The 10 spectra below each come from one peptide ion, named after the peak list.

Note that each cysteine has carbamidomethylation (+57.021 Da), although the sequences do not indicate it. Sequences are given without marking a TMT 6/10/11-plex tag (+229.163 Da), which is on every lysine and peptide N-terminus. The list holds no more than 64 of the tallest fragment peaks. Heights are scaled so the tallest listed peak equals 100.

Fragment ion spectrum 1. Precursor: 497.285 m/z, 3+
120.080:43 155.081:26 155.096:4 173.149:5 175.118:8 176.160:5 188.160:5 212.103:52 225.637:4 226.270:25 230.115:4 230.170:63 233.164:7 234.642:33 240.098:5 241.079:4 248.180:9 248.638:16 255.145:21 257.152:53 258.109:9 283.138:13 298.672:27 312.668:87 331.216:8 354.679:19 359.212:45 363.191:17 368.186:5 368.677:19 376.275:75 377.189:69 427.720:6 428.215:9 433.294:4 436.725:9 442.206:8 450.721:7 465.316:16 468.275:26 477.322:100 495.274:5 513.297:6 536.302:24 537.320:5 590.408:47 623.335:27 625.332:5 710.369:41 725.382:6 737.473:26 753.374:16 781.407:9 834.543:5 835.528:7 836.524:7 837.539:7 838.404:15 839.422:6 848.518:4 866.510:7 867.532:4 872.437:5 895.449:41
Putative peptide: EHQEFLTK (prob. 0.99)
Molecular formula: C62[13C]8H110N14[15N]2O19
Share of listed intensity explained: 53%
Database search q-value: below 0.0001
Peak labels: 376.275 = y1, 477.322 = y2, 590.408 = y3, 737.473 = y4, 866.510 = y5, 359.212 = b1, 248.638 = b2^2+, 312.668 = b3^2+, 753.374 = b4, 377.189 = b4^2+, 450.721 = b5^2+, 368.186 = b4-H2O^2+, 368.677 = b4-NH3^2+, 442.206 = b5-NH3^2+, 331.216 = a1, 468.275 = a2, 230.115 = internal QE-CO, 240.098 = internal QE-H2O, 258.109 = internal QE, 120.080 = imm F, 230.170 = whole tag

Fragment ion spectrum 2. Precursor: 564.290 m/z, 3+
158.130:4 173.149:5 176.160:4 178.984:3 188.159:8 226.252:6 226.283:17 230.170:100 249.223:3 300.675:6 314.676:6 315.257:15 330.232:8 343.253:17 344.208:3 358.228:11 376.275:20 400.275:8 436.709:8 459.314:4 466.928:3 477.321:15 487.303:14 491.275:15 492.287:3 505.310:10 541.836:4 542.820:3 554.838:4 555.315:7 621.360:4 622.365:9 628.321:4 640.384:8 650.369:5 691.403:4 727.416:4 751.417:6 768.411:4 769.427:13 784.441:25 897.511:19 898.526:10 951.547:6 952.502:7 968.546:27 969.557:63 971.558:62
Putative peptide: GGFHEDQWEK (prob. 0.90)
Molecular formula: C71[13C]8H113N17[15N]2O22
Share of listed intensity explained: 30%
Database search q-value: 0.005
Peak labels: 376.275 = y1, 505.310 = y2, 691.403 = y3, 344.208 = b2, 491.275 = b3, 314.676 = b4^2+, 436.709 = b6^2+, 487.303 = y2-H2O, 230.170 = whole tag

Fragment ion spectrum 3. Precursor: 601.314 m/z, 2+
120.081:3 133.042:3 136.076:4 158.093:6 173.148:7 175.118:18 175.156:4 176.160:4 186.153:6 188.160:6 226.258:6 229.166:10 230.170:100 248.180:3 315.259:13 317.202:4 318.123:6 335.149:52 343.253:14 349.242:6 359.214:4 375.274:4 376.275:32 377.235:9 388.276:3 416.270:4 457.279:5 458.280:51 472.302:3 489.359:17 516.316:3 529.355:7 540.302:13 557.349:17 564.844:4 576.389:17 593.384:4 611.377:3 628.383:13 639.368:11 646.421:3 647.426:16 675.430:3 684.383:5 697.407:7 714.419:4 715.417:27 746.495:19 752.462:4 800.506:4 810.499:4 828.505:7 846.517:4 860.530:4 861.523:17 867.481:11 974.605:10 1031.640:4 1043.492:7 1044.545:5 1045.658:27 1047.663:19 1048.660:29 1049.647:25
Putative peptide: FYVIDCR (prob. 0.99)
Molecular formula: C52[13C]4H85N12[15N]O14S
Share of listed intensity explained: 33%
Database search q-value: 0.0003
Peak labels: 175.118 = y1, 335.149 = y2, 377.235 = b1, 540.302 = b2, 639.368 = b3, 752.462 = b4, 867.481 = b5, 158.093 = y1-NH3, 318.123 = y2-NH3, 349.242 = a1, 611.377 = a3, 120.081 = imm F, 133.042 = imm C(cam), 136.076 = imm Y, 230.170 = whole tag

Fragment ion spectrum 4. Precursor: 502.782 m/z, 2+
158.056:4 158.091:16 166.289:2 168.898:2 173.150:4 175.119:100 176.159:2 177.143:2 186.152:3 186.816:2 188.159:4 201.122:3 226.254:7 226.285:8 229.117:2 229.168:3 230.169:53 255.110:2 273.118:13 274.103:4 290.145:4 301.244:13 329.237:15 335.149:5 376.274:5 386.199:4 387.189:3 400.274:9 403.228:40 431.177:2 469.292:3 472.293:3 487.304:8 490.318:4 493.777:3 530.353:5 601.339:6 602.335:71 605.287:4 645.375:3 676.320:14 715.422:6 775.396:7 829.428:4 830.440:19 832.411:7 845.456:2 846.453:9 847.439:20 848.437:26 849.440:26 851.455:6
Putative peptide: VASDLDR (prob. 0.99)
Molecular formula: C39[13C]4H74N11[15N]O15
Share of listed intensity explained: 69%
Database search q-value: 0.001
Peak labels: 175.119 = y1, 290.145 = y2, 403.228 = y3, 605.287 = y5, 676.320 = y6, 329.237 = b1, 400.274 = b2, 487.304 = b3, 602.335 = b4, 715.422 = b5, 830.440 = b6, 158.091 = y1-NH3, 273.118 = y2-NH3, 386.199 = y3-NH3, 469.292 = b3-H2O, 301.244 = a1, 493.777 = p-H2O^2+, 201.122 = internal DL-CO, 229.117 = internal DL, 274.103 = internal ASD, 387.189 = internal ASDL, 431.177 = internal SDLD, 230.169 = whole tag

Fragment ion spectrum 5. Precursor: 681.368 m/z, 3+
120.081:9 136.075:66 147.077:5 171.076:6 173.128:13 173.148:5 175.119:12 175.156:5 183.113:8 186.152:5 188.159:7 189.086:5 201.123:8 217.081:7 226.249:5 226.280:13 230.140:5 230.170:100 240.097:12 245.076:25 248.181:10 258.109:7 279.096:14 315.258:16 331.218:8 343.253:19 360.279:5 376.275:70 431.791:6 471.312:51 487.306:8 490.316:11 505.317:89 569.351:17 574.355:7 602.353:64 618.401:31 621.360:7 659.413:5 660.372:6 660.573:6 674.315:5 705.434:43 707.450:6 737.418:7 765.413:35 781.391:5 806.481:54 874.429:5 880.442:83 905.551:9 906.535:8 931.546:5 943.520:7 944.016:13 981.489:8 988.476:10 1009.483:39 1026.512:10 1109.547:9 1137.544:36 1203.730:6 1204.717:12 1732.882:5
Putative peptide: IQMYDEQVTSLEK (prob. 0.99)
Molecular formula: C84[13C]8H150N18[15N]2O29S
Share of listed intensity explained: 79%
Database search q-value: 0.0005
Peak labels: 376.275 = y1, 505.317 = y2, 618.401 = y3, 705.434 = y4, 806.481 = y5, 905.551 = y6, 343.253 = b1, 471.312 = b2, 602.353 = b3, 765.413 = b4, 880.442 = b5, 1009.483 = b6, 1137.544 = b7, 487.306 = y2-H2O, 315.258 = a1, 574.355 = a3, 737.418 = a4, 981.489 = a6, 1109.547 = a7, 171.076 = internal TS-H2O, 173.128 = internal VT-CO, 183.113 = internal VT-H2O, 189.086 = internal TS, 201.123 = internal VT, 217.081 = internal DE-CO, 240.097 = internal EQ-H2O, 245.076 = internal DE, 258.109 = internal EQ, 279.096 = internal YD, 136.075 = imm Y, 230.170 = whole tag

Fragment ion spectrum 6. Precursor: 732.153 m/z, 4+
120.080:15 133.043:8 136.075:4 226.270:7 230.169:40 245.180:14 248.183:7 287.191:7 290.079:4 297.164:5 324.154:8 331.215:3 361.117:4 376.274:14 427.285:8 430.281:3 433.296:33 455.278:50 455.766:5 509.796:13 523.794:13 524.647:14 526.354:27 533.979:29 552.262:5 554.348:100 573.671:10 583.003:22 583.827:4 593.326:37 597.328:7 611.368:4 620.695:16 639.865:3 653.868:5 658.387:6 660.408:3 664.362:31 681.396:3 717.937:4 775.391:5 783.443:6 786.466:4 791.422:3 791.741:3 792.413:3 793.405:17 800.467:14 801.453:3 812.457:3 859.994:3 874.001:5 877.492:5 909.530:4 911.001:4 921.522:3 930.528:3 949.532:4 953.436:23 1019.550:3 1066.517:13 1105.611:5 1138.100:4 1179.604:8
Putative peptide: GPAVPPELDKHFLLCEACGK (prob. 0.99)
Molecular formula: C123[13C]12H216N29[15N]3O35S2
Share of listed intensity explained: 78%
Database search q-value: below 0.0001
Peak labels: 376.274 = y1, 433.296 = y2, 593.326 = y3, 297.164 = y3^2+, 664.362 = y4, 793.405 = y5, 953.436 = y6, 1066.517 = y7, 1179.604 = y8, 911.001 = y11^2+, 1138.100 = y15^2+, 791.422 = y16^3+, 287.191 = b1, 455.278 = b3, 554.348 = b4, 877.492 = b7, 1105.611 = b9, 800.467 = b11^2+, 533.979 = b11^3+, 874.001 = b12^2+, 583.003 = b12^3+, 620.695 = b13^3+, 658.387 = b14^3+, 775.391 = y5-H2O, 427.285 = a3, 526.354 = a4, 290.079 = internal CE, 324.154 = internal PPE, 361.117 = internal CEA, 552.262 = internal PPELD, 949.532 = internal PELDKH, 120.080 = imm F, 133.043 = imm C(cam), 230.169 = whole tag

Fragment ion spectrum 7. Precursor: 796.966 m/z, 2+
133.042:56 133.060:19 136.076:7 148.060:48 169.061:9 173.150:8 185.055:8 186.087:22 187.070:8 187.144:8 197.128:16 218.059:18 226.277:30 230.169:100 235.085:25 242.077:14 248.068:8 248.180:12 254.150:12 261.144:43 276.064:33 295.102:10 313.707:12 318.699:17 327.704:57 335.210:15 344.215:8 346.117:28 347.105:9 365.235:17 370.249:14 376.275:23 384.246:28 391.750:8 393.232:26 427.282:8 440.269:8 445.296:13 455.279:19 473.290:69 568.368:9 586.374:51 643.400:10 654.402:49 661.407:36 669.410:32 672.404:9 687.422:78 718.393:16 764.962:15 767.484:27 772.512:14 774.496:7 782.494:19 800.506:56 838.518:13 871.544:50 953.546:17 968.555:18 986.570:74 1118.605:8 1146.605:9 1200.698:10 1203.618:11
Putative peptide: YPIDTLPTSK (prob. 0.90)
Molecular formula: C68[13C]8H123N13[15N]2O21
Share of listed intensity explained: 17%
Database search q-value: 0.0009
Peak labels: 376.275 = y1, 661.407 = y4, 774.496 = y5, 1200.698 = y9, 393.232 = b1, 718.393 = b4, 445.296 = y2-H2O, 643.400 = y4-H2O, 365.235 = a1, 136.076 = imm Y, 230.169 = whole tag

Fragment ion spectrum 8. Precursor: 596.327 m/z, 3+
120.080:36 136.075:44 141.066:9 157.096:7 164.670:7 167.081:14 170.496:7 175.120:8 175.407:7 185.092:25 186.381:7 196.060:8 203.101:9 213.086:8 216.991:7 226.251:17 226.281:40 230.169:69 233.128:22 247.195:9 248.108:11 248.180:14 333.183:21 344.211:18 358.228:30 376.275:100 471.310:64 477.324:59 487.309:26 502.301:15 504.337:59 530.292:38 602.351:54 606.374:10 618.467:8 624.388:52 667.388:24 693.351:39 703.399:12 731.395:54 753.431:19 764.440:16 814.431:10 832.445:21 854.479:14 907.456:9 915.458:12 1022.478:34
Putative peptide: QLMETTTEFTK (prob. 0.99)
Molecular formula: C73[13C]8H133N15[15N]2O25S
Share of listed intensity explained: 53%
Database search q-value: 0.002
Peak labels: 376.275 = y1, 477.324 = y2, 624.388 = y3, 753.431 = y4, 854.479 = y5, 358.228 = b1, 471.310 = b2, 602.351 = b3, 731.395 = b4, 832.445 = b5, 606.374 = y3-H2O, 814.431 = b5-H2O, 703.399 = a4, 185.092 = internal TT-H2O, 203.101 = internal TT, 120.080 = imm F, 230.169 = whole tag

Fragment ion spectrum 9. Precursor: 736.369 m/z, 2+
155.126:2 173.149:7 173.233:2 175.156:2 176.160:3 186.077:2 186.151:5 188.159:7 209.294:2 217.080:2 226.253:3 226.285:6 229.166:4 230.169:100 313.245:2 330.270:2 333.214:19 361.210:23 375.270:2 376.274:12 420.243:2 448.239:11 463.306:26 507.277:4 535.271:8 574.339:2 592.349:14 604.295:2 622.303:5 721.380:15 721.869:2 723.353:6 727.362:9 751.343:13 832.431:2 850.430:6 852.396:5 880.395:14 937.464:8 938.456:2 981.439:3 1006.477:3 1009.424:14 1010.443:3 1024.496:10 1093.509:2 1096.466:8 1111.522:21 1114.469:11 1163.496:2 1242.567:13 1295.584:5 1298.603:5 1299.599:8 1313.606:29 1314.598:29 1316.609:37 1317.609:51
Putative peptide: MSSSEEESK (prob. 0.99)
Molecular formula: C54[13C]8H104N12[15N]2O24S
Share of listed intensity explained: 60%
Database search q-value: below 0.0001
Peak labels: 376.274 = y1, 463.306 = y2, 592.349 = y3, 721.380 = y4, 850.430 = y5, 937.464 = y6, 1024.496 = y7, 1111.522 = y8, 361.210 = b1, 448.239 = b2, 535.271 = b3, 622.303 = b4, 751.343 = b5, 880.395 = b6, 1009.424 = b7, 1096.466 = b8, 574.339 = y3-H2O, 832.431 = y5-H2O, 1006.477 = y7-H2O, 1093.509 = y8-H2O, 604.295 = b4-H2O, 333.214 = a1, 420.243 = a2, 507.277 = a3, 723.353 = a5, 852.396 = a6, 981.439 = a7, 727.362 = p-H2O^2+, 217.080 = internal SE, 230.169 = whole tag

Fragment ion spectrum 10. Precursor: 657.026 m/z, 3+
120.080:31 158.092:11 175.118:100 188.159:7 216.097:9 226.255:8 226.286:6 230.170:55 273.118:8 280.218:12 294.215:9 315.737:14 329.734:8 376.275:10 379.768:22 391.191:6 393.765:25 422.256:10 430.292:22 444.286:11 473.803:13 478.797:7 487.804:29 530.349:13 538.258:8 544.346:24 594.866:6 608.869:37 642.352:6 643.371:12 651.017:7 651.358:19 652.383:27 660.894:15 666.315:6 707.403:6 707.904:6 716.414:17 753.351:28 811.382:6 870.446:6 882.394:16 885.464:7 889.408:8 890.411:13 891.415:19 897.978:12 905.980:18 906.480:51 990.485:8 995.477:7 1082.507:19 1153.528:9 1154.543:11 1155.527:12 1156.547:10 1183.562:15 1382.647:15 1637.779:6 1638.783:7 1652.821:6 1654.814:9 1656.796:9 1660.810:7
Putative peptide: KAQTSLESQFTDR (prob. 0.90)
Molecular formula: C79[13C]8H143N21[15N]2O28
Share of listed intensity explained: 61%
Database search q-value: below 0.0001
Peak labels: 175.118 = y1, 391.191 = y3, 538.258 = y4, 666.315 = y5, 753.351 = y6, 882.394 = y7, 995.477 = y8, 1082.507 = y9, 1183.562 = y10, 1382.647 = y12, 294.215 = b1^2+, 329.734 = b2^2+, 393.765 = b3^2+, 444.286 = b4^2+, 487.804 = b5^2+, 544.346 = b6^2+, 608.869 = b7^2+, 652.383 = b8^2+, 716.414 = b9^2+, 897.978 = b12^2+, 158.092 = y1-NH3, 273.118 = y2-NH3, 478.797 = b5-H2O^2+, 643.371 = b8-H2O^2+, 707.403 = b9-H2O^2+, 707.904 = b9-NH3^2+, 651.017 = p-H2O^3+, 651.358 = p-NH3^3+, 216.097 = internal SQ, 120.080 = imm F, 230.170 = whole tag

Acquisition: Organism: Homo sapiens. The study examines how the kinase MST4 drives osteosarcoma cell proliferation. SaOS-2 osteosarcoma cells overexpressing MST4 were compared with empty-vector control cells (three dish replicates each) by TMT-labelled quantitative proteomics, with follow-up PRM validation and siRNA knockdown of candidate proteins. Recorded for this sample: strain: SaOS-2; material: osteosarcoma cells; tmt mix: MST4 overexpression and empty vector control, three replicates each. Peptides were generated by digestion with trypsin. Tandem mass spectra were obtained on Orbitrap Fusion by means of HCD fragmentation.